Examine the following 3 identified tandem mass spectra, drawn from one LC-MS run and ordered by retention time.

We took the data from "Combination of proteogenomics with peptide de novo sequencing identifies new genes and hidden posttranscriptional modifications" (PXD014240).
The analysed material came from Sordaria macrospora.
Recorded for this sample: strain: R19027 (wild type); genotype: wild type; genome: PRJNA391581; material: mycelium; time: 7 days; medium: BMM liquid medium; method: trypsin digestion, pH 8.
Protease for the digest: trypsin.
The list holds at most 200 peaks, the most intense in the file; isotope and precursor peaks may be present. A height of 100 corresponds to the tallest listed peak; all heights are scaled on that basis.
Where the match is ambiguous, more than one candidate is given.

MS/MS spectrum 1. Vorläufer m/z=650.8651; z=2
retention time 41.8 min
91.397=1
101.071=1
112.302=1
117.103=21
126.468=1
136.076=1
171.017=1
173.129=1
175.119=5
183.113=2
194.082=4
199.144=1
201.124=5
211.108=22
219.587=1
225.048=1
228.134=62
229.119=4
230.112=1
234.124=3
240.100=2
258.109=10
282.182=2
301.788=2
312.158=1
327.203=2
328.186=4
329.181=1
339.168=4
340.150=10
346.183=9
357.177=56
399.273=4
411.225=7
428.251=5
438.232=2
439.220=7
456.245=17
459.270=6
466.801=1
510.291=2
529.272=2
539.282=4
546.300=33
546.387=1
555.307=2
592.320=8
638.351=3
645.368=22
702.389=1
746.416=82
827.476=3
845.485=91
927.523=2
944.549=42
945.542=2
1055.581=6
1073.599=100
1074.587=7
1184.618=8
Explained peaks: immonium Q = 101.071 | int(VT-CO) = 173.129 | y1 = 175.119 | int(VT-H2O) = 183.113 | int(VV) = 199.144 | int(VT) = 201.124 | b2-NH3 = 211.108 | b2 = 228.134 | int(EV) = 229.119 | int(QE-CO) = 230.112 | int(QE-H2O) = 240.100 | int(QE) = 258.109 | int(EVV) = 328.186 | a3 = 329.181 | b3-H2O = 339.168 | b3-NH3 = 340.150 | y3 = 346.183 | b3 = 357.177 | a4 = 428.251 | b4-H2O = 438.232 | b4-NH3 = 439.220 | b4 = 456.245 | y4 = 459.270 | y5-NH3 = 529.272 | y5 = 546.300 | y11-H2O(2+) = 592.320 | b6-H2O = 638.351 | y6 = 645.368 | y7 = 746.416 | y8-H2O = 827.476 | y8 = 845.485 | y9-NH3 = 927.523 | y9 = 944.549 | y10-H2O = 1055.581 | y10 = 1073.599 | y11-NH3 = 1184.618
Match: VQEVVTVSLGNR - secure, 99%
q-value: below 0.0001; Protein match: Uncharacterized protein (SMACR_01474, A0A8S8ZUC3); Precursor neutral mass: 1299.716 Da; Residues whose order the peaks leave open: V1-Q2, G10-N11

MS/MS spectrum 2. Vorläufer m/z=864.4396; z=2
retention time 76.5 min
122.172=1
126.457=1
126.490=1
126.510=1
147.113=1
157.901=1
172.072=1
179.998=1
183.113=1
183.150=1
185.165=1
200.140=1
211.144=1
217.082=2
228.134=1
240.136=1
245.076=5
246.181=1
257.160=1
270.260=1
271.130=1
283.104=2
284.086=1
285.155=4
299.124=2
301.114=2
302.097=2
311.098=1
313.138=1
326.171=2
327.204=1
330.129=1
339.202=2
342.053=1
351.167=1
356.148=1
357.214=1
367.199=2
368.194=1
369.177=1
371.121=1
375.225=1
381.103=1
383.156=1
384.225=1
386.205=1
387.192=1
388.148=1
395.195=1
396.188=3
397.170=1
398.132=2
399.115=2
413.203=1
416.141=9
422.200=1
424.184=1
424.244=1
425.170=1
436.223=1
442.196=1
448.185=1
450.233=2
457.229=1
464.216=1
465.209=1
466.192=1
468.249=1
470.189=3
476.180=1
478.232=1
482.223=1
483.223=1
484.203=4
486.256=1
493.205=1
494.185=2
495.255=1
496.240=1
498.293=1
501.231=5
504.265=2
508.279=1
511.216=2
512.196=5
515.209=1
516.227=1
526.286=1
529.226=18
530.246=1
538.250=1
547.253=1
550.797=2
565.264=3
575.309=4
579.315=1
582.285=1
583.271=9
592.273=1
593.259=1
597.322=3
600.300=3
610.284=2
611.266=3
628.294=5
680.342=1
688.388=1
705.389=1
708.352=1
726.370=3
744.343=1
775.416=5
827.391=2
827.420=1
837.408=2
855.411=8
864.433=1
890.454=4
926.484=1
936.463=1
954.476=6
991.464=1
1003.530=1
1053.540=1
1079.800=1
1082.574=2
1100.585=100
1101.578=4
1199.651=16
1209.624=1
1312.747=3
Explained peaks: y1 = 147.113 | int(GN) = 172.072 | int(PI-CO) = 183.150 | int(NL-CO) = 200.140 | int(PI) = 211.144 | a2 = 217.082 | int(NL) = 228.134 | b2 = 245.076 | y2 = 246.181 | int(EGN-H2O) = 283.104 | b3-H2O = 284.086 | int(GNL) = 285.155 | int(EGN) = 301.114 | b3 = 302.097 | int(PID) = 326.171 | int(NLV) = 327.204 | int(AEE) = 330.129 | y3-H2O = 357.214 | y3 = 375.225 | int(GNLV) = 384.225 | a4 = 388.148 | b4-H2O = 398.132 | b4-NH3 = 399.115 | int(PIDS) = 413.203 | b4 = 416.141 | y4-H2O = 486.256 | a5 = 501.231 | y4 = 504.265 | b5-H2O = 511.216 | b5-NH3 = 512.196 | int(PIDSL) = 526.286 | b5 = 529.226 | y10(2+) = 550.797 | y5 = 575.309 | int(PIDSLA) = 597.322 | a6 = 600.300 | b6-H2O = 610.284 | b6-NH3 = 611.266 | b6 = 628.294 | y6 = 688.388 | y13-NH3(2+) = 705.389 | y7 = 775.416 | p(2+) = 864.433 | y8 = 890.454 | y9 = 1003.530 | y10-H2O = 1082.574 | y10 = 1100.585 | y11 = 1199.651 | y12 = 1312.747
Match: DEGNLVPIDSLAEEVK - secure, 99%
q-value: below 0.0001; Protein match: Histidine--tRNA ligase, mitochondrial (SMACR_05873, A0A8S8ZJA7); Precursor neutral mass: 1726.865 Da; Residues whose order the peaks leave open: D1-E2

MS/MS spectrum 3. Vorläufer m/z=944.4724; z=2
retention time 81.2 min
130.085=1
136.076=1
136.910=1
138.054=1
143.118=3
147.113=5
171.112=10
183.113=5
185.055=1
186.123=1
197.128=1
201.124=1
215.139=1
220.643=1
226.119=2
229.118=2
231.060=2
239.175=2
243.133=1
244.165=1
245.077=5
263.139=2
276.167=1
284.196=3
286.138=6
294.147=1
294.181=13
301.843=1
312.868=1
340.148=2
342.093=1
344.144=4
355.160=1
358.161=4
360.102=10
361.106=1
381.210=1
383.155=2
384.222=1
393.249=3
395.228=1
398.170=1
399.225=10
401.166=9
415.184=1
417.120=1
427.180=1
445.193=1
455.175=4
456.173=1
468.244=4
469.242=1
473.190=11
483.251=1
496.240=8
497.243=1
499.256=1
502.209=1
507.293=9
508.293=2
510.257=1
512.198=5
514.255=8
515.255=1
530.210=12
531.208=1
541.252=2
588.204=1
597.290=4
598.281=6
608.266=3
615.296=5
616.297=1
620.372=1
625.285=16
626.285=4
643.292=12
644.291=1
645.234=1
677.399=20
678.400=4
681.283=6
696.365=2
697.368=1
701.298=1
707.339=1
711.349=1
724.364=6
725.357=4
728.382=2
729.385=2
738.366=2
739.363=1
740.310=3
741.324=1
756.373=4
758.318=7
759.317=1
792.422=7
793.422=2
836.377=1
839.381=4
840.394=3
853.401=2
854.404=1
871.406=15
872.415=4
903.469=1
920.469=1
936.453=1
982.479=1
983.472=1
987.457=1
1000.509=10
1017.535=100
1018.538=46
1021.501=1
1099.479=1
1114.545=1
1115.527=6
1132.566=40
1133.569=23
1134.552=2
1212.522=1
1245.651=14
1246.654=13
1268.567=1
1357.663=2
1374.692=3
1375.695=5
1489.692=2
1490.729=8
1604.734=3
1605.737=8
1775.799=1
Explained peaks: y1-NH3 = 130.085 | a2 = 143.118 | y1 = 147.113 | b2 = 171.112 | int(LD-CO) = 201.124 | int(EI-CO) = 215.139 | int(PQ) = 226.119 | int(LD) = 229.118 | int(DD) = 231.060 | int(EI) = 243.133 | int(DE) = 245.077 | b3 = 284.196 | int(GLD) = 286.138 | y2 = 294.181 | int(DEI-H2O) = 340.148 | int(DDE-H2O) = 342.093 | int(LDD) = 344.144 | int(DEI) = 358.161 | int(DDE) = 360.102 | int(DDE) M+1 = 361.106 | b4-H2O = 381.210 | int(GLNV) = 384.222 | y3 = 393.249 | int(PQDG) = 398.170 | b4 = 399.225 | int(GLDD) = 401.166 | int(DPQD) = 456.173 | int(LDDE) = 473.190 | b5-H2O = 496.240 | b5-H2O M+1 = 497.243 | y4 = 507.293 | y4 M+1 = 508.293 | b5 = 514.255 | b5 M+1 = 515.255 | a6 = 615.296 | a6 M+1 = 616.297 | y5 = 620.372 | b6-H2O = 625.285 | b6-H2O M+1 = 626.285 | b6 = 643.292 | b6 M+1 = 644.291 | y6 = 677.399 | y6 M+1 = 678.400 | a7 = 728.382 | a7 M+1 = 729.385 | b7-H2O = 738.366 | b7-H2O M+1 = 739.363 | b7 = 756.373 | y7 = 792.422 | y7 M+1 = 793.422 | b8-H2O = 853.401 | b8-H2O M+1 = 854.404 | b8 = 871.406 | b8 M+1 = 872.415 | y8-NH3 = 903.469 | y8 = 920.469 | y9-NH3 = 1000.509 | y9 = 1017.535 | y9 M+1 = 1018.538 | y10-H2O = 1114.545 | y10-NH3 = 1115.527 | y10 = 1132.566 | y10 M+1 = 1133.569 | y11 = 1245.651 | y11 M+1 = 1246.654 | b12 = 1268.567 | y12-NH3 = 1357.663 | y12 = 1374.692 | y14 = 1604.734
Match: IGLDDEIDPQDGLNVFK - secure, 99%
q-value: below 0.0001; Protein match: Pre-mRNA-splicing factor CWC22 (SMACR_00152, A0A8S8ZK99); Precursor neutral mass: 1886.930 Da; Residues whose order the peaks leave open: I1-G2